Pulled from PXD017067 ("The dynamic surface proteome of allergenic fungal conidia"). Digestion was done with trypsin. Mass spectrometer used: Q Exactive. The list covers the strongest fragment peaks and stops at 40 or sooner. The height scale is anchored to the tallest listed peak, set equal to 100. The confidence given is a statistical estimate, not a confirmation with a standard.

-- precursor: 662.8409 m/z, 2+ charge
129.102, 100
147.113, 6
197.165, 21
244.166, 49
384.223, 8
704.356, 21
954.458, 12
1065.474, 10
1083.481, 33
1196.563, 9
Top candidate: KIESYGSASGTPK
Confidence: confident
Next best: none
Elemental formula: C57H93N15O21
Share of listed intensity explained: 92%
Bonds covered: 6 of 12
Source protein: Peptidyl-prolyl cis-trans isomerase (AFUA_3G07430, Q4WWX5)
Location: 140-152
Precursor neutral mass: 1323.667 Da
Order taken from the database: S4-Y5, G6-T11
Peaks accounted for: 147.113 = y1, 244.166 = y2, 704.356 = y8, 954.458 = y10, 1083.481 = y11, 1196.563 = y12, 129.102 = y1-H2O, 384.223 = y4-H2O, 1065.474 = y11-H2O